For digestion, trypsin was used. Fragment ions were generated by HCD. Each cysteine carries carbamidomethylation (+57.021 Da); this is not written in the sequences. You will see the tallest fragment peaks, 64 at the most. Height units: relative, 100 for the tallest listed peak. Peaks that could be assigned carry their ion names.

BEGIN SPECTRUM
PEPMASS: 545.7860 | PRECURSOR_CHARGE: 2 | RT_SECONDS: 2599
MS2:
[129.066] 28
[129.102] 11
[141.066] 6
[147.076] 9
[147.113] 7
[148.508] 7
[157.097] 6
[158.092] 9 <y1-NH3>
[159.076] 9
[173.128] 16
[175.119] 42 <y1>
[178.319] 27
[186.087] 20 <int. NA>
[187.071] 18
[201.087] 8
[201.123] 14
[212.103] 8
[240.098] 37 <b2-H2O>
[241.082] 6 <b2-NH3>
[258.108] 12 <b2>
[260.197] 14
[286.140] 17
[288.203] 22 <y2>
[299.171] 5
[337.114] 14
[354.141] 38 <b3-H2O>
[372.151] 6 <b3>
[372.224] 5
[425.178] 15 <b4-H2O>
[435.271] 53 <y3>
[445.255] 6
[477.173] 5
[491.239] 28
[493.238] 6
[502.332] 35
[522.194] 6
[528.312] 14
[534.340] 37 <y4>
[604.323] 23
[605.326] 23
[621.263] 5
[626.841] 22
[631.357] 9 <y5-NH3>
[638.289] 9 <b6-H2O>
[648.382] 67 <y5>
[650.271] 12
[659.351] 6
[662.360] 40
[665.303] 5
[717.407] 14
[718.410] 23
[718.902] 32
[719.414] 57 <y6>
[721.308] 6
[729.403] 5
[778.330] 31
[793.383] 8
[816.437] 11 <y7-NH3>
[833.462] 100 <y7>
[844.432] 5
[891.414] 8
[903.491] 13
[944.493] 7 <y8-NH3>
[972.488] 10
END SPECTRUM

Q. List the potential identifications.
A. EQNANVFLR (confidence 0.99)

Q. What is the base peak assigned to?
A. m/z 833.462 is identified as y7, representing the last 7 residues (NANVFLR), charge 1+.

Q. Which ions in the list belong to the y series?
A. y1, y2, y3, y4, y5, y6 and y7.

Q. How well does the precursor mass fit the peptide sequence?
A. Theoretical m/z = 545.7856, thus error = +0.7 ppm.